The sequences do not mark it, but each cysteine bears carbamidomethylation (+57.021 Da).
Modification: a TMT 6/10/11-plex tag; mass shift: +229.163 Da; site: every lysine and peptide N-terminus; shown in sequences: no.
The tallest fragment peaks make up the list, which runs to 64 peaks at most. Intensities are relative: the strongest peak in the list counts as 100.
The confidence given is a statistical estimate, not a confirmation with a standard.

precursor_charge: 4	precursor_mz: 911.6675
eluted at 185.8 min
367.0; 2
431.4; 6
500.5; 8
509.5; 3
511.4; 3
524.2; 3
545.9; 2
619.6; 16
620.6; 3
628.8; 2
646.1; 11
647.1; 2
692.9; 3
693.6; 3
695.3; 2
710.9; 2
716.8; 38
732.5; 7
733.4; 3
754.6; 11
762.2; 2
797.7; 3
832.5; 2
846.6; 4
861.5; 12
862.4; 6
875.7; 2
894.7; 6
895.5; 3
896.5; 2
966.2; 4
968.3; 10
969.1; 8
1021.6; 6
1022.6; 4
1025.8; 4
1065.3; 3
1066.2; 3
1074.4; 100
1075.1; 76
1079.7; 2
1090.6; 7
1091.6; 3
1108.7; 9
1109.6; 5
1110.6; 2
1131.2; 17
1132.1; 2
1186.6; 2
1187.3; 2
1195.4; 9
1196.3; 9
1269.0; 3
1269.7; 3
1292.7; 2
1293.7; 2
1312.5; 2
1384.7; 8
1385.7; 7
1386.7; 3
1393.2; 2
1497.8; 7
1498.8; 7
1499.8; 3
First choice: QTCLECSFEIPDFPNHFPTYVHCSLCR (very strong)
Mods: only the fixed ones; Formula: C157[13C]4H236N41[15N]O47S4; Calculated monoisotopic mass: 3642.6355 Da; Precursor mass error: +1.5 ppm; Cleavages seen: 12 of 26; Protein: Pogo transposable element with ZNF domain (POGZ, Q7Z3K3); Protein positions: 751-777; Protein's organism: Homo sapiens
Ions assigned: 1074.4 [y17^2+], 619.6 [b3], 861.5 [b5], 968.3 [y15^2+], 1195.4 [y19^2+], 1108.7 [b7], 1384.7 [b9], 1090.6 [b7-18], 1385.7 [b9 13C], 732.5 [b4], 1497.8 [b10], 1498.8 [b10 13C], 894.7 [y14^2+], 1021.6 [b6], 862.4 [b5 13C], 1109.6 [b7 13C], 1022.6 [b6 13C], 1269.0 [y20^2+], 733.4 [b4 13C], 620.6 [b3 13C], 1312.5 [y21^2+], 1292.7 [y10], 1293.7 [y10 13C], 832.5 [y6]

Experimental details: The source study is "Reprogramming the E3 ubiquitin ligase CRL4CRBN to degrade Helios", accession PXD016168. The sample was taken from Homo sapiens. Protein cleavage by trypsin. Which instrument and fragmentation? Orbitrap Fusion Lumos and CID. Fragment m/z values are accurate only to about 0.5.